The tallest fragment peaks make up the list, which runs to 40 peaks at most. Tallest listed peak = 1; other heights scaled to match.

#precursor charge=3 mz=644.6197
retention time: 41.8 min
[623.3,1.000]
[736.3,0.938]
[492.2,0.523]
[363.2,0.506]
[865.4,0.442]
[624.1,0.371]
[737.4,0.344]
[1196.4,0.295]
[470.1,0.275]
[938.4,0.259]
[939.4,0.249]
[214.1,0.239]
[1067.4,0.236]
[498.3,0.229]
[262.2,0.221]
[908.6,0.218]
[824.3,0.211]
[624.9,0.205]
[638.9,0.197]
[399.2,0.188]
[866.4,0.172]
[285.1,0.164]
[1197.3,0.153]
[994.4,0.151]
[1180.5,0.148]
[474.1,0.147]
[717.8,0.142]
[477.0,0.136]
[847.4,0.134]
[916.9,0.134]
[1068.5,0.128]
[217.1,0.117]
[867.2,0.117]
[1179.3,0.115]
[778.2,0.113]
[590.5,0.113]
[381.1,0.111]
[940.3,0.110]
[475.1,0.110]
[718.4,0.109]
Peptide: VNFHPNDNEELMETDK, 0.99
Molecular formula: C81H122N22O31S
Backbone bonds with an ion: 11 of 15
Measured neutral mass: 1930.837 Da
Stretches of unproven order: F3-H4, P5-D7, D15-K16
Peak annotations:
[623.3,1.000] y5
[736.3,0.938] y6
[492.2,0.523] y4
[363.2,0.506] y3
[865.4,0.442] y7
[624.1,0.371] n/a
[737.4,0.344] y6 iso1
[1196.4,0.295] b10
[470.1,0.275] n/a
[938.4,0.259] b8
[939.4,0.249] n/a
[214.1,0.239] b2
[1067.4,0.236] b9
[498.3,0.229] b4
[262.2,0.221] y2
[908.6,0.218] n/a
[824.3,0.211] b7
[624.9,0.205] n/a
[638.9,0.197] parent-18^3
[399.2,0.188] n/a
[866.4,0.172] y7 iso1
[285.1,0.164] n/a
[1197.3,0.153] b10 iso1
[994.4,0.151] y8
[1180.5,0.148] n/a
[474.1,0.147] n/a
[717.8,0.142] y12^2
[477.0,0.136] n/a
[847.4,0.134] y7-18
[916.9,0.134] y15^2
[1068.5,0.128] b9 iso1
[217.1,0.117] n/a
[867.2,0.117] n/a
[1179.3,0.115] n/a
[778.2,0.113] n/a
[590.5,0.113] n/a
[381.1,0.111] n/a
[940.3,0.110] n/a
[475.1,0.110] n/a
[718.4,0.109] n/a

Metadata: Taxonomy: Arabidopsis thaliana. Sample conditions: genotype: DCS6 overexpression (YFP tag); treatment: immunoprecipitation bait DCS6 (YFP tag). The digesting enzyme was trypsin. Precursors were fragmented using HCD; instrument: Orbitrap Fusion. Low-resolution MS/MS; allow 0.5 m/z on fragment masses.